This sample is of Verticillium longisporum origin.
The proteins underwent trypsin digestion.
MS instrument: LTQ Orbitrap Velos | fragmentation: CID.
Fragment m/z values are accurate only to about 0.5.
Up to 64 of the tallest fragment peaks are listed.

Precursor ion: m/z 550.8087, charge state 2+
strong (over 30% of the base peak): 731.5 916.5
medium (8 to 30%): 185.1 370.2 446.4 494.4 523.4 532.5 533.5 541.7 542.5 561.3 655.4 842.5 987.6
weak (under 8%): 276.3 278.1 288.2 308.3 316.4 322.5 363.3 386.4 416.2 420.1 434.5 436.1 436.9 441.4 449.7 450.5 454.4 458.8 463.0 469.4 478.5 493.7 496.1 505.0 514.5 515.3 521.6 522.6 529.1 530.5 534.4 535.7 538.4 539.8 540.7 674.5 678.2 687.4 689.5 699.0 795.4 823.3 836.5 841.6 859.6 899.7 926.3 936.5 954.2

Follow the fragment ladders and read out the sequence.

The uncharged mass of the precursor at m/z 550.8087 (2+) is 1099.603 Da.

y-ion ladder, read starting at the C-terminus, from H2O plus a proton (19.018):
y 446.4: +427.4 = an unassigned stretch
y 561.3: +114.9 = D
y 674.5: +113.2 = L/I
y 731.5: +57.0 = G
y 859.6: +128.1 = K/Q
y 916.5: +56.9 = G
y 987.6: +71.1 = A
Last y -> MH+ (whole peptide): 113.0 = L/I

b series, reading in from the N-terminus, initial value a proton (1.007):
b2 185.1: +184.1 = a gap that fits A + L/I, or P + S (order open)
b4 370.2: +185.1 = a gap that fits A + N, or G + K/Q (order open)
b 655.4: +285.2 = a gap that fits E + R, or V + W (order open)
From: last b ion; to: whole peptide (MH+ - H2O); difference: 427.2 = an unassigned stretch

Sequence with mass gaps: LAG(K/Q)GLD[427.4]. L is written for L/I.

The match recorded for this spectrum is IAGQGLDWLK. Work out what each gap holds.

- WLK: calculated 427.258, observed 427.4
Its calculated mass is 1099.603 Da, and the precursor gives 1099.603.

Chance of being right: 99%
Marked peaks: 185.1 is b2 | 370.2 is b4 | 446.4 is y3 | 458.8 is y8^2 | 494.4 is y9^2 | 523.4 is b6-NH3 | 541.7 is prec-H2O^2 | 561.3 is y4 | 655.4 is b7 | 674.5 is y5 | 731.5 is y6 | 842.5 is y7-NH3 | 859.6 is y7 | 916.5 is y8 | 936.5 is b9-H2O | 987.6 is y9